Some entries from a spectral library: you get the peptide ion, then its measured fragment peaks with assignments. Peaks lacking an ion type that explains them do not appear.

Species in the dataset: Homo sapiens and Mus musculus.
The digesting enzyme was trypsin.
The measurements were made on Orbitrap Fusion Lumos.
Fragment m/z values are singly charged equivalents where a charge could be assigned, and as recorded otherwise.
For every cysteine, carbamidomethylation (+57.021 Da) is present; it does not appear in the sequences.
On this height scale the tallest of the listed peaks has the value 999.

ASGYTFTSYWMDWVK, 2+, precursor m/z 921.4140
147.11	395	y1+
159.08	222	b2+
159.09	717	imm W
198.09	909	b3-H2O+
221.13	553	int. TF-CO
231.11	237	int. TF-H2O
246.18	465	y2+
249.12	301	int. TF
302.11	459	int. DW
304.13	454	int. GYT-H2O
322.14	206	int. GYT
432.26	633	y3+
433.16	850	int. WMD
538.23	263	int. TSYW
547.29	664	y4+
596.21	269	int. YWMD
678.33	690	y5+
864.40	875	y6+
1114.50	433	y8+
1215.55	999	y9+
1362.61	382	y10+
Reliability: near certain